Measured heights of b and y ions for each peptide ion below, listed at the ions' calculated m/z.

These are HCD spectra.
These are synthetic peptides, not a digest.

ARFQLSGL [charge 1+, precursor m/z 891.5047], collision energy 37
[132.102, 10] <y1>
[189.123, 13] <y2>
[228.146, 72] <b2>
[375.214, 100] <b3>
[503.272, 28] <b4>
[760.410, 22] <b7>

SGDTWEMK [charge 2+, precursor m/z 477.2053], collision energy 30
[145.061, 92] <b2>
[147.113, 42] <y1>
[260.088, 47] <b3>
[278.153, 72] <y2>
[347.665, 3] <y5^2+>
[361.135, 12] <b4>
[407.196, 29] <y3>
[593.275, 68] <y4>
[694.323, 74] <y5>
[809.350, 100] <y6>
[866.371, 80] <y7>

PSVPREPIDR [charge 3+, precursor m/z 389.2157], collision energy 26
[175.119, 7] <y1>
[185.092, 5] <b2>
[250.645, 1] <y4^2+>
[269.161, 1] <b5^2+>
[284.160, 1] <b3>
[290.146, 1] <y2>
[333.682, 1] <b6^2+>
[382.208, 1] <b7^2+>
[393.217, 1] <y6^2+>
[403.230, 1] <y3>
[438.751, 1] <b8^2+>
[441.743, 22] <y7^2+>
[491.277, 18] <y8^2+>
[496.264, 1] <b9^2+>
[500.283, 4] <y4>
[534.793, 100] <y9^2+>
[629.325, 1] <y5>
[666.357, 1] <b6>

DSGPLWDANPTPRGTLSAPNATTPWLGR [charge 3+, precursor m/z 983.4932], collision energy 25
[175.119, 2] <y1>
[203.066, 1] <b2>
[232.140, 4] <y2>
[260.088, 1] <b3>
[314.682, 2] <y5^2+>
[345.224, 2] <y3>
[357.140, 14] <b4>
[470.225, 24] <b5>
[531.304, 1] <y4>
[556.796, 38] <y10^2+>
[592.315, 4] <y11^2+>
[628.357, 19] <y5>
[656.304, 25] <b6>
[729.404, 9] <y6>
[771.331, 7] <b7>
[783.371, 1] <b15^2+>
[830.452, 12] <y7>
[839.913, 2] <b16^2+>
[842.368, 9] <b8>
[849.458, 2] <y16^2+>
[883.429, 1] <b17^2+>
[897.984, 22] <y17^2+>
[901.489, 8] <y8>
[918.947, 2] <b18^2+>
[948.508, 6] <y18^2+>
[956.411, 9] <b9>
[967.474, 1] <b19^2+>
[997.034, 100] <y19^2+>
[1015.532, 6] <y9>
[1024.495, 1] <b20^2+>
[1054.056, 37] <y20^2+>
[1060.014, 1] <b21^2+>
[1089.574, 45] <y21^2+>
[1110.538, 2] <b22^2+>
[1112.585, 45] <y10>
[1147.088, 97] <y22^2+>
[1154.511, 2] <b11>
[1183.622, 5] <y11>
[1209.588, 1] <b24^2+>
[1240.127, 55] <y23^2+>
[1270.654, 6] <y12>
[1296.670, 7] <y24^2+>
[1345.196, 3] <y25^2+>
[1373.707, 2] <y26^2+>
[1383.738, 2] <y13>
[1407.665, 1] <b13>
[1541.807, 1] <y15>
[1565.734, 1] <b15>
[1678.818, 1] <b16>
[1765.850, 1] <b17>
[1836.887, 5] <b18>

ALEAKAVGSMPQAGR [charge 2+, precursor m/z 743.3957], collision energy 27
[175.119, 3] <y1>
[185.128, 14] <b2>
[232.140, 2] <y2>
[314.171, 26] <b3>
[385.208, 27] <b4>
[513.303, 13] <b5>
[528.281, 29] <b11^2+>
[528.289, 29] <y5>
[551.295, 29] <y11^2+>
[584.340, 41] <b6>
[586.814, 33] <y12^2+>
[651.335, 21] <y13^2+>
[659.329, 10] <y6>
[683.409, 42] <b7>
[707.877, 3] <y14^2+>
[740.430, 8] <b8>
[746.361, 20] <y7>
[803.383, 96] <y8>
[827.462, 8] <b9>
[902.451, 65] <y9>
[958.503, 14] <b10>
[973.488, 100] <y10>
[1101.583, 16] <y11>
[1172.620, 3] <y12>

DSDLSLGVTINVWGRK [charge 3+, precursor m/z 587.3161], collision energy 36
[147.113, 39] <y1>
[203.066, 37] <b2>
[318.093, 65] <b3>
[360.235, 18] <y3>
[487.283, 14] <y8^2+>
[536.817, 14] <y9^2+>
[546.315, 64] <y4>
[565.327, 15] <y10^2+>
[621.870, 14] <y11^2+>
[759.426, 78] <y6>
[872.510, 36] <y7>
[973.558, 100] <y8>
[1129.648, 52] <y10>

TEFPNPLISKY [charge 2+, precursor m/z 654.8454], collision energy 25
[182.081, 2] <y1>
[231.098, 88] <b2>
[310.176, 6] <y2>
[378.166, 25] <b3>
[397.208, 20] <y3>
[417.740, 1] <y7^2+>
[466.266, 21] <y8^2+>
[475.219, 1] <b4>
[510.292, 7] <y4>
[539.800, 71] <y9^2+>
[564.308, 1] <b10^2+>
[589.262, 3] <b5>
[604.322, 1] <y10^2+>
[623.376, 1] <y5>
[686.314, 1] <b6>
[720.429, 19] <y6>
[799.398, 4] <b7>
[834.472, 6] <y7>
[912.483, 11] <b8>
[931.525, 100] <y8>
[999.515, 3] <b9>
[1078.593, 51] <y9>
[1127.609, 1] <b10>
[1207.636, 1] <y10>

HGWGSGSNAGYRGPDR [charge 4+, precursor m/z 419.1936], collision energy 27
[175.119, 30] <y1>
[195.088, 15] <b2>
[300.664, 3] <y5^2+>
[381.167, 8] <b3>
[382.196, 18] <y6^2+>
[387.199, 3] <y3>
[410.707, 92] <y7^2+>
[438.188, 32] <b4>
[444.220, 13] <y4>
[446.225, 99] <y8^2+>
[503.247, 100] <y9^2+>
[525.220, 10] <b5>
[546.763, 34] <y10^2+>
[575.273, 59] <y11^2+>
[582.242, 21] <b6>
[618.789, 8] <y12^2+>
[669.274, 4] <b7>
[783.317, 4] <b8>

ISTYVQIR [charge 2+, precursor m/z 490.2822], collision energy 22
[175.119, 6] <y1>
[201.123, 48] <b2>
[258.169, 1] <y4^2+>
[288.203, 6] <y2>
[302.171, 3] <b3>
[339.700, 8] <y5^2+>
[390.224, 24] <y6^2+>
[416.262, 24] <y3>
[433.740, 4] <y7^2+>
[465.234, 3] <b4>
[515.330, 59] <y4>
[564.303, 2] <b5>
[678.393, 51] <y5>
[692.361, 1] <b6>
[779.441, 100] <y6>
[805.445, 1] <b7>
[866.473, 69] <y7>

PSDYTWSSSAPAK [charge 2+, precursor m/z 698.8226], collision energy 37
[147.113, 19] <y1>
[185.092, 19] <b2>
[218.150, 14] <y2>
[300.119, 64] <b3>
[315.203, 100] <y3>
[386.240, 19] <y4>
[463.182, 9] <b4>
[473.272, 11] <y5>
[560.304, 14] <y6>
[564.230, 5] <b5>
[647.336, 27] <y7>
[750.309, 2] <b6>
[833.415, 18] <y8>
[837.341, 1] <b7>
[924.373, 1] <b8>
[934.463, 15] <y9>
[1011.405, 1] <b9>
[1097.526, 5] <y10>
[1212.553, 5] <y11>
[1299.585, 9] <y12>